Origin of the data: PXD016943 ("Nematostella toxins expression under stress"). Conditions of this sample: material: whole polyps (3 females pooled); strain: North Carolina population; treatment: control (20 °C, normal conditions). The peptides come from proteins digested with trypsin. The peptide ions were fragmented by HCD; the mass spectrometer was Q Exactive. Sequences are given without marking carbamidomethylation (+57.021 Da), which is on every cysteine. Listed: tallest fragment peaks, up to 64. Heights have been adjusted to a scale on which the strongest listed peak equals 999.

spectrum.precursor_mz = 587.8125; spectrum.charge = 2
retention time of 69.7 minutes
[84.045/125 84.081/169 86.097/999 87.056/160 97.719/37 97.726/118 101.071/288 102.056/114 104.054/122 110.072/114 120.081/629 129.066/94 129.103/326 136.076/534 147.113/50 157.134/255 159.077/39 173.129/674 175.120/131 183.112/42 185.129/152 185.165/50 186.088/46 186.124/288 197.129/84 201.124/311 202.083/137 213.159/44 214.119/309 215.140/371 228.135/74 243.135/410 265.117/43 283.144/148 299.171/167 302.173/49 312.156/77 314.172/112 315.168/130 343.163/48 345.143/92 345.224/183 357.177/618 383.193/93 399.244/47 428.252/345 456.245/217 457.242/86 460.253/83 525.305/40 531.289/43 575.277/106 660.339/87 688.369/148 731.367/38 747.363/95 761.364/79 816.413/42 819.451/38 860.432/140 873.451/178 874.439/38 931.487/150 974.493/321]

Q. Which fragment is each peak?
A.
| m/z | ion |
|---|---|
| 175.120 | y1 |
| 345.224 | y3 |
| 460.253 | y4 |
| 575.277 | y5 |
| 688.369 | y6 |
| 816.413 | y7 |
| 873.451 | y8 |
| 974.493 | y9 |
| 201.124 | b2 |
| 302.173 | b3 |
| 183.112 | b2-H2O |
| 173.129 | a2 |
| 299.171 | int(GQL) |
| 357.177 | int(QLD) |
| 84.045 | imm(Q-NH3) |
| 86.097 | imm(L/I) |
| 101.071 | imm(Q) |

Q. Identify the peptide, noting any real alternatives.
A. SITGQLDDGIR (99%)